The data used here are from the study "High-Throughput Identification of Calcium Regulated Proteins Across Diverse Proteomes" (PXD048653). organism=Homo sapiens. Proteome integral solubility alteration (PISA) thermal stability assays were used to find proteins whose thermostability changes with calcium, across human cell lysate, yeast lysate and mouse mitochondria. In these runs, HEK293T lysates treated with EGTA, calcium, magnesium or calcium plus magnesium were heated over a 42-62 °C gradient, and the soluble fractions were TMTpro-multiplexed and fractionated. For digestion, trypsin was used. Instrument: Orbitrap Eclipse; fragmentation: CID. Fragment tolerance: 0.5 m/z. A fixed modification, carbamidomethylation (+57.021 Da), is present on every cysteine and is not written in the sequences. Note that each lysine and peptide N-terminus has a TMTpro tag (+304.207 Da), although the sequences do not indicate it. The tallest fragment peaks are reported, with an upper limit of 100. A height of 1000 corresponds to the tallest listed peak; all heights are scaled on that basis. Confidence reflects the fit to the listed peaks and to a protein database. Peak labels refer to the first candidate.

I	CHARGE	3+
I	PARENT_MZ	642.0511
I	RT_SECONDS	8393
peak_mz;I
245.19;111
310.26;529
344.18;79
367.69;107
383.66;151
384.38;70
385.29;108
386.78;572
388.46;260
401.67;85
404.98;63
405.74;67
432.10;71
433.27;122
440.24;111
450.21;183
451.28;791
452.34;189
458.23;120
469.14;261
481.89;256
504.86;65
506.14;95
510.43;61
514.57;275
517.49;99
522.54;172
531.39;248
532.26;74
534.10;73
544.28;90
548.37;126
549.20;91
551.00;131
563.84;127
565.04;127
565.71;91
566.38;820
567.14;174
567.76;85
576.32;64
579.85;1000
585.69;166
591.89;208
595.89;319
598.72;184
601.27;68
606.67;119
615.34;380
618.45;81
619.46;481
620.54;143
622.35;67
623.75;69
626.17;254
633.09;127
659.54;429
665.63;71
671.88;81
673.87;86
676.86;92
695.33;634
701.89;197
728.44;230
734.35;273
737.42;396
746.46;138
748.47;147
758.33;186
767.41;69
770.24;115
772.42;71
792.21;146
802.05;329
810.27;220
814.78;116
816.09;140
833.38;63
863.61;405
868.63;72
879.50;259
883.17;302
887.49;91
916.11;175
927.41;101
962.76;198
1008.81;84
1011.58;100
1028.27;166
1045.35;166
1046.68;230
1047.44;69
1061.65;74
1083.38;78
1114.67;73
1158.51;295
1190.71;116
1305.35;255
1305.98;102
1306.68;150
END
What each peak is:
310.26: y3^2
386.78: b4^2
433.27: b1
451.28: y1
452.34: y1+i
481.89: y6^2 or b5^2
522.54: y2 or b6-H2O^2
531.39: b6^2
595.89: b7^2
601.27: y3-H2O
619.46: y3
620.54: y3+i
659.54: b3
701.89: b9^2
734.35: y4
737.42: b10^2
746.46: y10^2
772.42: b4
863.61: y5
962.76: b5 or y6
1061.65: b6
1190.71: b7
Leading candidate: QIILW[Trp->Kynurenin]VEDPAK
Confidence in the match: 90%
Other candidates: none
Modified residues: oxidation to kynurenine on W5
Calculated monoisotopic mass: 1923.1326 Da
Backbone bonds with an ion: 8 of 10
Protein: Probable ATP-dependent RNA helicase DDX59 (DDX59, Q5T1V6)
Protein positions: 419-429
Organism: Homo sapiens
Measured neutral mass: 1923.131 Da
Residues whose order the peaks leave open: W5-V6